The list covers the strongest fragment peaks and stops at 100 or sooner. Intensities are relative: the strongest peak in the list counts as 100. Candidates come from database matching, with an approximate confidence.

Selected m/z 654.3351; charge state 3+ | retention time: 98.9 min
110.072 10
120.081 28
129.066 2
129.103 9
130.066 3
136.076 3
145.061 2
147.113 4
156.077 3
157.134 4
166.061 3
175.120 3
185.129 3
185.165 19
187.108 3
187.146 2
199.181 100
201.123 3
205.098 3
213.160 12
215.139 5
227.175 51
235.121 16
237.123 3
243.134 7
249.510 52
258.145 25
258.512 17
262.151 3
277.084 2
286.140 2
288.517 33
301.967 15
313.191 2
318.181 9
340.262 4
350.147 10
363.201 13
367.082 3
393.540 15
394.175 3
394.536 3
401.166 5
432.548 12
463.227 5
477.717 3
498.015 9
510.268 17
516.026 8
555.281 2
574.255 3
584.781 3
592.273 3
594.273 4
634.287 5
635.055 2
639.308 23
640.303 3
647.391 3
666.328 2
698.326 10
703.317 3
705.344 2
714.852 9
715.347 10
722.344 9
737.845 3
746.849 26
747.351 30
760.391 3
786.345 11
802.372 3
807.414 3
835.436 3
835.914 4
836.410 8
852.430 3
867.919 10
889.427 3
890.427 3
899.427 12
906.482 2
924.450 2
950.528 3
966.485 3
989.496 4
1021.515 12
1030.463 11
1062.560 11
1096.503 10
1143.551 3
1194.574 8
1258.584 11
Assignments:
- y1+, 175.120
- y2+, 262.151
- y3+, 363.201
- y4+, 510.268
- y5+, 639.308
- y6+, 786.345
- y7+, 899.427
- y8+, 1030.463
- y9+, 1143.551
- y10+, 1258.584
- y11++, 698.326
- y12++, 746.849
- y14++, 867.919
- y15++, 924.450
- b2+, 227.175
- b3+, 340.262
- b9+, 1062.560
- y6-CH4SO+, 722.344
- y7-CH4SO+, 835.436
- y10-CH4SO+, 1194.574
- y11-CH4SO++, 666.328
- y12-CH4SO++, 714.852
- y12-H2O++, 737.845
- y13-H2O++, 802.372
- y14-CH4SO++, 835.914
- a2+, 199.181
- internal LE-CO, 215.139
- internal PH, 235.121
- internal LE, 243.134
- internal M[Oxidation]E, 277.084
- internal PHD, 350.147
- internal PHDL, 463.227
- internal PHDLM, 594.273
- H immonium, 110.072
- F immonium, 120.081
- y12++ M+1, 747.351
Candidates, best first:
  LLLEPHDLMLM[Oxidation]EFTSR	99%
Mods: oxidation on M11
Formula: C87H141N21O26S2
Monoisotopic mass: 1959.9798 Da
Mass error: +1.9 ppm
Bond coverage: 15 of 15
Precursor neutral mass: 1959.983 Da
Order taken from the database: none

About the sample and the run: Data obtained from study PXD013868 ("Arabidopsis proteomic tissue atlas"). This sample is of Arabidopsis thaliana origin. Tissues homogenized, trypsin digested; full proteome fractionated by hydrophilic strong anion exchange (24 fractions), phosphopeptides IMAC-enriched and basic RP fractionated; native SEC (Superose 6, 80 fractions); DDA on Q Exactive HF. Sample conditions: strain: Columbia-0; genotype: wild type. Digestion enzyme: trypsin. The fragmentation method was HCD, and the measurements were made on Q Exactive HF.